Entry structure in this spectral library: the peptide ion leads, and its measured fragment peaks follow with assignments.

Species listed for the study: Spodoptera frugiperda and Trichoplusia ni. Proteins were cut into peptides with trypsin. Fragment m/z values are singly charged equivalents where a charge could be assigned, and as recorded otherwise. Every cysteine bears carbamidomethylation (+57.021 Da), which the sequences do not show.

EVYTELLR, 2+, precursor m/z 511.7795
110.072 2
116.071 1
119.049 3
120.081 3
129.102 4
130.086 3
136.076 100 immonium Y
138.091 4
147.113 4
155.118 2
156.102 5
158.092 4 y1-NH3
169.097 2
173.129 11
175.119 27 y1
183.113 36
192.102 7
197.128 2
199.180 2 int. LL-CO
201.123 64 a2
202.087 1
203.103 2 int. TE-CO
211.108 7 b2-H2O
213.087 2 int. TE-H2O
215.139 2 int. EL-CO
227.175 2 int. LL
229.118 10 b2
230.080 2
231.098 5 int. TE
235.144 2
237.123 10 int. YT-CO
243.134 2 int. EL
247.108 7 int. YT-H2O
249.159 2
265.118 8 int. YT
271.176 7 y2-NH3
288.203 10 y2
374.170 2 b3-H2O
376.150 4 int. YTE-H2O
384.260 4 y3-NH3
394.161 4 int. YTE
398.201 1
401.287 25 y3
457.209 5
475.219 2 b4-H2O
507.245 2 int. YTEL
530.330 31 y4
586.253 1
587.349 3
613.367 3 y5-H2O
614.356 2 y5-NH3
631.377 52 y5
641.361 6
657.393 4
687.359 7
750.416 2
759.406 2
776.426 10 y6-H2O
794.440 58 y6
806.443 1
834.436 7
893.509 2 y7
931.493 2
1002.526 5
Certainty: 99%